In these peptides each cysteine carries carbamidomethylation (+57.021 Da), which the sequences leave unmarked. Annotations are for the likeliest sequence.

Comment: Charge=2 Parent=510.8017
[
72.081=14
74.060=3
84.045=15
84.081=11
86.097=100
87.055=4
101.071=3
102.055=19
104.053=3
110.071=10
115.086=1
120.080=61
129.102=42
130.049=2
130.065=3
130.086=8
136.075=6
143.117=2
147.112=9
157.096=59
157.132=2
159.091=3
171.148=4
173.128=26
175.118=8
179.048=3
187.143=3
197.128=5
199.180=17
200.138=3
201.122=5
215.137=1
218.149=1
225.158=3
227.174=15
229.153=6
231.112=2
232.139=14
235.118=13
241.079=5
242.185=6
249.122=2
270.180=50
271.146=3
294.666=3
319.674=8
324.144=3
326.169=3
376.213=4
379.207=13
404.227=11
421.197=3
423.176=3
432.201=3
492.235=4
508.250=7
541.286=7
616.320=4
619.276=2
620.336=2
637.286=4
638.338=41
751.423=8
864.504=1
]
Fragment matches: 84.081: immonium K-NH3, 86.097: immonium L/I, 110.071: immonium H, 129.102: a1, 130.086: y1-NH3, 147.112: y1, 157.096: b1, 159.091: immonium W, 199.180: internal LL-CO, 200.138: y2-H2O, 201.122: y2-NH3, 218.149: y2, 227.174: internal LL, 235.118: internal PH, 242.185: a2, 270.180: b2, 271.146: y4^2+, 319.674: y5^2+, 324.144: internal HW, 376.213: y6^2+, 404.227: y3, 421.197: internal PHW, 492.235: internal PHWA, 541.286: y4, 638.338: y5, 751.423: y6, 864.504: y7
Potential peptides:
  [Carbamyl]-LLLPHWAK (high, 99%)
Monoisotopic mass: 1019.5916 Da | Explained intensity: 63% | Source protein: Lysosomal acid glucosylceramidase (GBA1, P04062) | Precursor neutral mass: 1019.589 Da | Residues whose order the peaks leave open: none

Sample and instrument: Species of origin: Homo sapiens. Conditions of this sample: material: glioblastoma cell line cells. Fragmentation was done with HCD.